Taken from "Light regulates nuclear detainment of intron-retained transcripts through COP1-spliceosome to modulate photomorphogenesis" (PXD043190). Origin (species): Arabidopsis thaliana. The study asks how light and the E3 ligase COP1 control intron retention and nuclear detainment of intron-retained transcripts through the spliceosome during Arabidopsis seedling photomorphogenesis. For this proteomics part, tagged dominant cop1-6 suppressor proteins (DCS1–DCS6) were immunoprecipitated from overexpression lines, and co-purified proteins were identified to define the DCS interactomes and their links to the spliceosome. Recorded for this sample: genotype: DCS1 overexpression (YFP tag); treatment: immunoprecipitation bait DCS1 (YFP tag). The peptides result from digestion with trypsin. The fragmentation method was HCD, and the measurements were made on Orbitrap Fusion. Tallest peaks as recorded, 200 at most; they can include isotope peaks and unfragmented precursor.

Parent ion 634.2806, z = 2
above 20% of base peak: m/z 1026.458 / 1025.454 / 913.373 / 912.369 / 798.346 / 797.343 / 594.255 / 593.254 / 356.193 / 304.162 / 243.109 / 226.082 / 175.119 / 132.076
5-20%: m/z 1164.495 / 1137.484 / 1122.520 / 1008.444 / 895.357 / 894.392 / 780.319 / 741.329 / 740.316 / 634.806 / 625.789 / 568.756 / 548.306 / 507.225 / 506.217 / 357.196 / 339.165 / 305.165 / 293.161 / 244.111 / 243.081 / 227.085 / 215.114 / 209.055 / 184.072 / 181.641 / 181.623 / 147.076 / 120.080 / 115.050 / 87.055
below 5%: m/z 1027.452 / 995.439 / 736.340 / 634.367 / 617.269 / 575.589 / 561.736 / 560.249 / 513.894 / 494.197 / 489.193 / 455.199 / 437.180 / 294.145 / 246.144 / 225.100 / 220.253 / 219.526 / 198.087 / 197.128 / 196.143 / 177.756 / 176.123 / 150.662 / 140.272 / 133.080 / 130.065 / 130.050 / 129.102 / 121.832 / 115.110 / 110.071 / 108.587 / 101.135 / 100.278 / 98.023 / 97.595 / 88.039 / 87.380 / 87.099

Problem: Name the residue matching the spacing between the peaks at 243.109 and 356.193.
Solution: Observed 113.084, residue mass 113.084, matched to leucine or isoleucine (L/I).

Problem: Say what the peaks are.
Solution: 175.119 (y1 +R) | 304.162 (y2 +E) | 506.217 (y4 +SD) | 593.254 (y5 +S) | 740.316 (y6 +F) | 797.343 (y7 +G) | 912.369 (y8 +D) | 1025.454 (y9 +L) | 243.109 (b2 +NQ) | 356.193 (b3 +L) | 489.193 (y4-NH3) | 780.319 (y7-NH3) | 225.100 (b2-H2O) | 226.082 (b2-NH3) | 339.165 (b3-NH3) | 87.055 (a1) | 215.114 (a2) | 88.039 (imm. D) | 120.080 (imm. F) | 176.123 (y1 isotope) | 227.085 (b2-NH3 isotope) | 244.111 (b2 isotope) | 305.165 (y2 isotope) | 357.196 (b3 isotope) | 594.255 (y5 isotope)

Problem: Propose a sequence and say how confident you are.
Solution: NQLDGFSSDER
Confidence: 99%

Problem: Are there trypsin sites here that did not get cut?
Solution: No, none.